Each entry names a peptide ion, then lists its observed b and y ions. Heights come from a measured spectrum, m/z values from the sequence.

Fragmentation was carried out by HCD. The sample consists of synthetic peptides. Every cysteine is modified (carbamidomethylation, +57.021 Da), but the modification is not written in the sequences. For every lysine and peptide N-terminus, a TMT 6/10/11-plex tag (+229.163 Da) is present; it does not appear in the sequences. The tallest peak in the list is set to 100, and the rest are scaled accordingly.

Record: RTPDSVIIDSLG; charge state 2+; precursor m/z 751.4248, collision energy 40
189.123 : 11 y2+,
276.155 : 2 y3+,
386.271 : 8 b1+,
443.253 : 68 b6++,
487.319 : 3 b2+,
499.795 : 86 b7++,
556.337 : 20 b8++,
613.851 : 100 b9++,
657.367 : 13 b10++,
699.399 : 26 b4+,
786.431 : 13 b5+,
885.499 : 37 b6+,
998.583 : 22 b7+,
1111.667 : 3 b8+,
1226.694 : 11 b9+,
1313.726 : 1 b10+

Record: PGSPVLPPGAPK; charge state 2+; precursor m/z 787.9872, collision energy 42
327.223 : 1 b1+,
376.276 : 16 y1+,
384.244 : 24 b2+,
398.250 : 5 y6++,
471.276 : 56 b3+,
473.328 : 100 y2+,
544.366 : 8 y3+,
568.329 : 5 b4+,
601.387 : 16 y4+,
667.398 : 54 b5+,
698.440 : 32 y5+,
780.482 : 24 b6+,
795.493 : 44 y6+,
877.534 : 1 b7+,
908.577 : 2 y7+

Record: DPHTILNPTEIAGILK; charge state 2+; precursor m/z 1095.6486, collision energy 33
345.197 : 91 b1+,
376.276 : 49 y1+,
489.360 : 38 y2+,
579.309 : 21 b3+,
659.465 : 28 y4+,
680.357 : 35 b4+,
730.502 : 30 y5+,
793.441 : 32 b5+,
794.930 : 11 b13++,
843.586 : 23 y6+,
906.525 : 41 b6+,
923.554 : 74 y15++,
972.629 : 11 y7+,
1020.568 : 63 b7+,
1073.677 : 11 y8+,
1170.729 : 100 y9+,
1284.772 : 36 y10+,
1397.857 : 31 y11+,
1510.941 : 11 y12+,
1611.988 : 15 y13+,
1846.100 : 13 y15+

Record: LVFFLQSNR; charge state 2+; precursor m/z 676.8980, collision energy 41
175.119 : 74 y1+,
289.162 : 11 y2+,
343.254 : 100 b1+,
376.194 : 15 y3+,
442.323 : 72 b2+,
504.252 : 13 y4+,
589.391 : 99 b3+,
617.337 : 15 y5+,
736.460 : 94 b4+,
764.405 : 21 y6+,
849.544 : 29 b5+,
911.473 : 36 y7+,
977.602 : 8 b6+,
1010.542 : 42 y8+,
1064.634 : 2 b7+

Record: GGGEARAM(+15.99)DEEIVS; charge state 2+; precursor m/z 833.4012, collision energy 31
530.277 : 15 b4+,
545.761 : 46 b9++,
610.282 : 8 b10++,
674.804 : 46 b11++,
731.346 : 77 b12++,
780.880 : 100 b13++

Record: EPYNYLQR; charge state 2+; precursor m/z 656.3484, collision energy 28
175.119 : 36 y1+,
303.178 : 4 y2+,
359.213 : 100 b1+,
416.262 : 3 y3+,
456.266 : 5 b2+,
477.246 : 5 y7++,
579.325 : 4 y4+,
619.329 : 5 b3+,
693.368 : 5 y5+,
733.372 : 21 b4+,
856.431 : 4 y6+,
896.435 : 19 b5+,
953.484 : 71 y7+,
1009.519 : 12 b6+,
1137.578 : 11 b7+

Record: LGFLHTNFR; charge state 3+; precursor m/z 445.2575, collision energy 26
175.119 : 8 y1+,
322.187 : 4 y2+,
337.672 : 42 y5++,
343.254 : 4 b1+,
394.214 : 4 y6++,
399.247 : 18 b5++,
400.276 : 21 b2+,
436.230 : 22 y3+,
449.771 : 7 b6++,
496.259 : 3 y8++,
506.793 : 3 b7++,
537.278 : 100 y4+,
547.344 : 85 b3+,
580.327 : 4 b8++,
660.428 : 83 b4+,
674.337 : 34 y5+,
787.421 : 2 y6+,
991.511 : 1 y8+

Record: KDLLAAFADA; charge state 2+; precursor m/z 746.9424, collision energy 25
500.334 : 14 b5++,
535.852 : 36 b6++,
609.387 : 57 b7++,
644.905 : 71 b8++,
702.419 : 100 b9++

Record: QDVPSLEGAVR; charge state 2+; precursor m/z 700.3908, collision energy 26
274.187 : 2 y2+,
358.229 : 27 b1+,
402.246 : 40 y4+,
473.256 : 100 b2+,
572.324 : 55 b3+,
669.377 : 2 b4+,
731.405 : 2 y7+,
756.409 : 7 b5+,
828.457 : 62 y8+,
869.493 : 7 b6+,
927.526 : 77 y9+,
998.536 : 28 b7+,
1042.553 : 30 y10+,
1055.557 : 6 b8+,
1126.594 : 17 b9+,
1225.663 : 17 b10+

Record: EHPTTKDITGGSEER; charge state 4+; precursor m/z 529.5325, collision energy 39
175.119 : 23 y1+,
248.639 : 12 b2++,
304.162 : 20 y2+,
347.690 : 7 b4++,
359.213 : 49 b1+,
384.897 : 4 b6+++,
423.240 : 53 b7+++,
433.204 : 2 y3+,
460.934 : 4 b8+++,
494.617 : 2 b9+++,
496.272 : 100 b2+,
508.269 : 3 y12+++,
513.624 : 1 b10+++,
520.236 : 4 y4+,
540.619 : 4 y13+++,
576.843 : 2 b6++,
577.258 : 9 y5+,
634.279 : 35 y6+,
660.852 : 9 y10++,
690.898 : 3 b8++,
694.372 : 3 b4+,
711.375 : 25 y11++,
735.327 : 53 y7+,
761.899 : 17 y12++,
798.443 : 2 b11++,
810.426 : 9 y13++,
848.411 : 10 y8+,
963.438 : 5 y9+

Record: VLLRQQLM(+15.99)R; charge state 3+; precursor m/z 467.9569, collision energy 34
175.119 : 63 y1+,
322.154 : 2 y2+,
329.239 : 56 b1+,
356.258 : 30 b4++,
420.287 : 15 b5++,
435.238 : 3 y3+,
442.323 : 100 b2+,
484.316 : 58 b6++,
537.316 : 2 y8++,
540.858 : 29 b7++,
555.407 : 33 b3+,
614.376 : 4 b8++,
691.356 : 2 y5+,
711.508 : 4 b4+,
967.625 : 3 b6+

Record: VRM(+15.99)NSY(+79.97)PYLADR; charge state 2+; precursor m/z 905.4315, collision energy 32
175.119 : 100 y1+,
290.146 : 10 y2+,
329.239 : 7 b1+,
361.183 : 20 y3+,
474.267 : 8 y4+,
485.340 : 16 b2+,
632.375 : 3 b3+,
725.344 : 2 b9++,
734.383 : 15 y6+,
741.316 : 2 y11++,
818.376 : 7 b11++,
833.450 : 76 b5+,
977.413 : 4 y7+,
1064.445 : 5 y8+,
1076.480 : 3 b6+,
1178.488 : 7 y9+,
1325.523 : 3 y10+,
1635.744 : 5 b11+